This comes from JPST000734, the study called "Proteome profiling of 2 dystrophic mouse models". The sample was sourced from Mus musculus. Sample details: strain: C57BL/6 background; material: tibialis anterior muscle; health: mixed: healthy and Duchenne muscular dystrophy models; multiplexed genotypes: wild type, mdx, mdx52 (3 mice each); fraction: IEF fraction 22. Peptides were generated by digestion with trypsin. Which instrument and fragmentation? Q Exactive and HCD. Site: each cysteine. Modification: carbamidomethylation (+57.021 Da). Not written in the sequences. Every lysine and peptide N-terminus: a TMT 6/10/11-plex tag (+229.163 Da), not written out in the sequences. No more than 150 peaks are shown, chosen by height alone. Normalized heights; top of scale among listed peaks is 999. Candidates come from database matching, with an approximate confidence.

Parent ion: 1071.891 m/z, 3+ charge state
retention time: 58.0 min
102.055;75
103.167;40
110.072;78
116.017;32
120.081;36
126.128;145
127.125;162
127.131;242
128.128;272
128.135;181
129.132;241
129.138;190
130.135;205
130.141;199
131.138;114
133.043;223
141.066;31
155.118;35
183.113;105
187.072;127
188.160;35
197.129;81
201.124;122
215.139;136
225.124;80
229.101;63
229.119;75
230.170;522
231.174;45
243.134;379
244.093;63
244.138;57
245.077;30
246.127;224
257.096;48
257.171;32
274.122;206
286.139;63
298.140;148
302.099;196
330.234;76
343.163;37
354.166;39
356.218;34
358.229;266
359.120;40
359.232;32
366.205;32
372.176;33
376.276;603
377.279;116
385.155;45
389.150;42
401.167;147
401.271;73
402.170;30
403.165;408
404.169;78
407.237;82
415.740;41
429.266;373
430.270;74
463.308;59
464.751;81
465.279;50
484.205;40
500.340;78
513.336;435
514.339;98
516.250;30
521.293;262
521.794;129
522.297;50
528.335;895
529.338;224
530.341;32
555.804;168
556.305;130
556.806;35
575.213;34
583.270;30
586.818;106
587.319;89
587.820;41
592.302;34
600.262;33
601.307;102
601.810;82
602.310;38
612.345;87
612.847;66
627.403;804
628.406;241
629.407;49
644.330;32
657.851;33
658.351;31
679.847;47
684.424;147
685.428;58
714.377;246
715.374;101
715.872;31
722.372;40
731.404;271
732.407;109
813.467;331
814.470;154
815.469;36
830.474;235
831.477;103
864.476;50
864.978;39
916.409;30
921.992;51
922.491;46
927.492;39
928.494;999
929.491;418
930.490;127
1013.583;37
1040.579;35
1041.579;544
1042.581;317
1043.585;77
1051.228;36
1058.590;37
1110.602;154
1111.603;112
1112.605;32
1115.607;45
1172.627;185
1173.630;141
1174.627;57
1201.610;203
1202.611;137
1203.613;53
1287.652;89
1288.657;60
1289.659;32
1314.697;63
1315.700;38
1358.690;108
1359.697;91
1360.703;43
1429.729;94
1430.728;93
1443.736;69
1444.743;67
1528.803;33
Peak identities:
376.276: y1
513.336: y2
257.171: y2^2
731.404: y3
366.205: y3^2
830.474: y4
415.740: y4^2
465.279: y5^2
1058.590: y6
1115.607: y7
1172.627: y8
586.818: y8^2
1287.652: y9
644.330: y9^2
1358.690: y10
679.847: y10^2
1429.729: y11
1528.803: y12
358.229: b1
429.266: b2
528.335: b3
627.403: b4
684.424: b5
813.467: b6
928.494: b7
1041.579: b8
1201.610: b9
1314.697: b10
1443.736: b11
714.377: y3-NH3
1040.579: y6-H2O
330.234: a1
401.271: a2
500.340: a3
1013.583: a8
187.072: GE internal
201.124: DI-CO internal
215.139: LE-CO internal
225.124: LE-H2O internal
229.119: DI internal
243.134: LE internal
244.093: ADG internal
245.077: ED internal
246.127: IC-CO internal
274.122: IC internal
286.139: VGE internal
302.099: GED internal
343.163: GGEV internal
354.166: ELE-H2O internal
356.218: LEL internal
359.120: DGGE internal
372.176: ELE internal
385.155: CLE-H2O internal
389.150: DIC internal
401.167: VGED internal
403.165: CLE internal
516.250: ICLE internal
102.055: imm E
110.072: imm H
133.043: imm C(cam)
230.170: intact tag
126.128: reporter ion
127.125: reporter ion
127.131: reporter ion
128.128: reporter ion
128.135: reporter ion
129.132: reporter ion
129.138: reporter ion
130.135: reporter ion
130.141: reporter ion
131.138: reporter ion
231.174: intact tag isotope
244.138: LE internal isotope
359.232: b1 isotope
377.279: y1 isotope
402.170: VGED internal isotope
404.169: CLE internal isotope
430.270: b2 isotope
514.339: y2 isotope
529.338: b3 isotope
530.341: b3 2nd isotope
587.319: y8^2 isotope
587.820: y8^2 2nd isotope
628.406: b4 isotope
629.407: b4 2nd isotope
685.428: b5 isotope
715.374: y3-NH3 isotope
732.407: y3 isotope
814.470: b6 isotope
815.469: b6 2nd isotope
831.477: y4 isotope
929.491: b7 isotope
930.490: b7 2nd isotope
1042.581: b8 isotope
1043.585: b8 2nd isotope
1173.630: y8 isotope
1174.627: y8 2nd isotope
1202.611: b9 isotope
1203.613: b9 2nd isotope
1288.657: y9 isotope
1289.659: y9 2nd isotope
1315.700: b10 isotope
1359.697: y10 isotope
1360.703: y10 2nd isotope
1430.728: y11 isotope
1444.743: b11 isotope
Best candidate: QAVVGEDICLELEVAADGGEVVW(diox)HK, 0.90
PTMs: dioxidation on W23
Bonds covered: 23 of 24
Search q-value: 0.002
From protein: Obscurin (Obscn, A2AAJ9)
Residues: 5582-5606
Species: Mus musculus
Order not shown by the fragments: L12-E13